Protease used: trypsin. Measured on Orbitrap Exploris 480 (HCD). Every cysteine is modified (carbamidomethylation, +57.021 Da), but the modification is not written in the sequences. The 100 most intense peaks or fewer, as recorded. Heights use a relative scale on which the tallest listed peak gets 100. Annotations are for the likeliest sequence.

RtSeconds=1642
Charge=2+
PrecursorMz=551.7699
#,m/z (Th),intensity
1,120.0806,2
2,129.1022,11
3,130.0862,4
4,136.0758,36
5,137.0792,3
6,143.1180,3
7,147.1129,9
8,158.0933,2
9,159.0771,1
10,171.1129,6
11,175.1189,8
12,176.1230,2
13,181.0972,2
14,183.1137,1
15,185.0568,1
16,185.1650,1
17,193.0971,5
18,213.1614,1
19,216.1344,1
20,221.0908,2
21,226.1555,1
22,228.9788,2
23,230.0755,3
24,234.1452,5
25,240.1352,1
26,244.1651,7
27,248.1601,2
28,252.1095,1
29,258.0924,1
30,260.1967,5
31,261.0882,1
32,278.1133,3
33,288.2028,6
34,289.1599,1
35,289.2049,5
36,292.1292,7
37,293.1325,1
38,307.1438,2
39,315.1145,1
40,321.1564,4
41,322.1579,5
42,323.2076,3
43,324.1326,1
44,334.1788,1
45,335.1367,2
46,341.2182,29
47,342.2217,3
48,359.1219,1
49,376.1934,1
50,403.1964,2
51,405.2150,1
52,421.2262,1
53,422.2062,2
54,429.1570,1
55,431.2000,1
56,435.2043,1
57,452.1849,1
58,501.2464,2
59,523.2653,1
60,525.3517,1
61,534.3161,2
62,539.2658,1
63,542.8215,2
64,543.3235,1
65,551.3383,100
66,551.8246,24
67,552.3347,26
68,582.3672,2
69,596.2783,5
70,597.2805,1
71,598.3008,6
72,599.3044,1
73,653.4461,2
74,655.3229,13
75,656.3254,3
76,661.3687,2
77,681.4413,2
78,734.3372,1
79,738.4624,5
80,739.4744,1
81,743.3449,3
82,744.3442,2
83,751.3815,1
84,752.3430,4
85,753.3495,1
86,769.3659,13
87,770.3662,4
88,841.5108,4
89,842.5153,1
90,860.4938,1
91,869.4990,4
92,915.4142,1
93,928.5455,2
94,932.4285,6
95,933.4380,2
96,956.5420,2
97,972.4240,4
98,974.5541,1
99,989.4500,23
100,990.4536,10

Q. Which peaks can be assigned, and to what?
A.
| m/z | ion |
|---|---|
| 136.0758 | imm. Y |
| 341.2182 | y(3) |
| 989.4500 | y(9) |
| 769.3659 | y(7) |
| 655.3229 | y(6) |
| 129.1022 | y(1)-18 |
| 990.4536 | y(9) M+1 |
| 147.1129 | y(1) |
| 244.1651 | y(2) |
| 932.4285 | y(8) |
| 598.3008 | y(5) |
| 171.1129 | b(2) |
| 193.0971 | internal-GY-28 |
| 770.3662 | y(7) M+1 |
| 130.0862 | y(1)-17 |
| 752.3430 | y(7)-17 |
| 972.4240 | y(9)-17 |
| 342.2217 | y(3) M+1 |
| 143.1180 | a(2) |
| 278.1133 | internal-YN |
| 137.0792 | imm. Y M+1 |
| 323.2076 | y(3)-18 |
| 656.3254 | y(6) M+1 |
| 933.4380 | y(8) M+1 |
| 501.2464 | y(4) |
| 335.1367 | internal-GYN |
| 221.0908 | internal-GY |
| 226.1555 | y(2)-18 |
| 334.1788 | b(3) |
| 753.3495 | y(7)-17 M+1 |
| 315.1145 | internal-GPC |
| 258.0924 | internal-PC |
| 599.3044 | y(5) M+1 |
| 429.1570 | internal-NGPC |

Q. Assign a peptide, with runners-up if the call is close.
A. IGYNGPCPPK (almost certain, 99%)